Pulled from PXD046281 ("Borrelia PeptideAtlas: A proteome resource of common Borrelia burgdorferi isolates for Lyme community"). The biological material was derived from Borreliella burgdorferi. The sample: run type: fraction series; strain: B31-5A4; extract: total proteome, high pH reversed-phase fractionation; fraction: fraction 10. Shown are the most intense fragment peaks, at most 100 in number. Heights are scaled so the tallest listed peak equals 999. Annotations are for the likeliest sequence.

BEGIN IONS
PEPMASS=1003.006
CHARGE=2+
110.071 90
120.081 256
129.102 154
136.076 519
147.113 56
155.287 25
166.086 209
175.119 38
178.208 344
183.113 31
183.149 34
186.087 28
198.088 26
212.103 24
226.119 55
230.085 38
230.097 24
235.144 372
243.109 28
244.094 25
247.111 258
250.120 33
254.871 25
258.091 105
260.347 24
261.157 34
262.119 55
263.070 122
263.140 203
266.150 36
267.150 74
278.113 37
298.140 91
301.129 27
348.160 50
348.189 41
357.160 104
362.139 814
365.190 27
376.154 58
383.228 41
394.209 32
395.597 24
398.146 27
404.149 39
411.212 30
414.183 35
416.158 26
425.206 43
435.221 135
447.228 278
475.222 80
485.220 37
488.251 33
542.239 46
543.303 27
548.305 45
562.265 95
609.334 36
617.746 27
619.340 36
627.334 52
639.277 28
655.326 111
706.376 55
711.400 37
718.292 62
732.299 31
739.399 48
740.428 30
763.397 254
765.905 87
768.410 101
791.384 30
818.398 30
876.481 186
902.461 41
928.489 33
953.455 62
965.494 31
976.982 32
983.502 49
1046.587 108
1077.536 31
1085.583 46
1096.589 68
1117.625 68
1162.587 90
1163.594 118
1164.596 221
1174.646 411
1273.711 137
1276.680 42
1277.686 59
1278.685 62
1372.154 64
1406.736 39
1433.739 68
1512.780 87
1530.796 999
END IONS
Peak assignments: 147.113 [y1 +K] | 261.157 [y2 +N] | 348.189 [y3 +S] | 435.221 [y4 +S] | 548.305 [y5 +I] | 619.340 [y6 +A] | 706.376 [y7 +S] | 763.397 [y8 +G] | 876.481 [y9 +I] | 1046.587 [y11 +GI] | 1117.625 [y12 +A] | 1174.646 [y13 +G] | 1273.711 [y14 +V] | 1433.739 [y15 +C(+57.02)] | 1530.796 [y16 +P] | 765.905 [y16++] | 247.111 [b2 +VM(+15.99)] | 362.139 [b3 +D] | 475.222 [b4 +I] | 129.102 [y1-H2O] | 1512.780 [y16-H2O] | 183.113 [b2-CH4SO] | 298.140 [b3-CH4SO] | 447.228 [a4] | 186.087 [int. GAG] | 230.097 [int. PC(+57.02)-CO] | 258.091 [int. PC(+57.02)] | 263.070 [int. M(+15.99)D] | 357.160 [int. PC(+57.02)V] | 376.154 [int. M(+15.99)DI] | 414.183 [int. PC(+57.02)VG] | 485.220 [int. PC(+57.02)VGA] | 542.239 [int. PC(+57.02)VGAG]
Matches:
* VM(+15.99)DIPC(+57.02)VGAGIIGSAISSNK [almost certain]
Mods: oxidation on M2 and carbamidomethylation on C6; Calculated monoisotopic mass: 2004.0020 Da; Intensity explained: 51%; Bond coverage: 17 of 19